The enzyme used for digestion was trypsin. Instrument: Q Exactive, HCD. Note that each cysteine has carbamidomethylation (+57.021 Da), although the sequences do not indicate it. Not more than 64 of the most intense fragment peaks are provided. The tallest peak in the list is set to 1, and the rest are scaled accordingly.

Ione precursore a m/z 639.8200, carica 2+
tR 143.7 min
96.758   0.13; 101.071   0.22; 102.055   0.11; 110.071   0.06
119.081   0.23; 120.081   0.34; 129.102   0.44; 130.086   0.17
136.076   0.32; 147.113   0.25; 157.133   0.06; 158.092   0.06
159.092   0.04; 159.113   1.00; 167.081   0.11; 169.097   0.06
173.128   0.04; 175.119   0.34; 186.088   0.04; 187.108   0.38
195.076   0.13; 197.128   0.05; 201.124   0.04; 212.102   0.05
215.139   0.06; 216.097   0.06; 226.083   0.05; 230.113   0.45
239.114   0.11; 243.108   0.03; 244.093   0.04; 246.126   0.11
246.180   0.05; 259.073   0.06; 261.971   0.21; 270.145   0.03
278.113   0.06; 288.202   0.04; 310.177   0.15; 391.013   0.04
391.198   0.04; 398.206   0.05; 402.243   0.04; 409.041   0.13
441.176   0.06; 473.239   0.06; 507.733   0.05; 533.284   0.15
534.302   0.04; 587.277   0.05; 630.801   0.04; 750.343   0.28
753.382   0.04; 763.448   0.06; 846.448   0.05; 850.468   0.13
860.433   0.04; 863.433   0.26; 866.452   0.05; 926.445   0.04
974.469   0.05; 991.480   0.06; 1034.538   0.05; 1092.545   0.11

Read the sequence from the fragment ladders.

Charge 2+ and m/z 639.8200 put the neutral mass of the precursor at 1277.625 Da.

The y-ion series, read from the C-terminus, with a start of 19.018 (water plus a proton):
y1 147.113: +128.095 = K
y2 310.177: +163.064 = Y
y3 473.239: +163.062 = Y
y4 587.277: +114.038 = N
y5 750.343: +163.066 = Y
y6 863.433: +113.090 = L/I
y7 991.480: +128.047 = Q
y8 1092.545: +101.065 = T
Delta (MH+ - last y): 186.09 = a gap (could be W, or S + V, in either order)

That gives (186.09 Da)TQLYNYYK; these steps do not settle the rest. Each L may be isoleucine.

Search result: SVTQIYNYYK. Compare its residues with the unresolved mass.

SV accounts for the 186.09 gap (calc. 186.100).
Whole peptide: calculated 1277.629 Da, measured 1277.625.

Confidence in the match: confident, 99%
Labelled peaks:
mz,ion
101.071,imm(Q)
129.102,y1-H2O
130.086,y1-NH3
136.076,imm(Y)
147.113,y1
159.113,a2
169.097,b2-H2O
173.128,int. VT-CO
187.108,b2
201.124,int. VT
212.102,int. TQ-H2O
230.113,int. TQ
270.145,b3-H2O
278.113,int. YN
310.177,y2
391.198,int. IYN
398.206,b4-H2O
441.176,int. YNY
473.239,y3
587.277,y4
750.343,y5
863.433,y6
974.469,y7-NH3
991.480,y7
1092.545,y8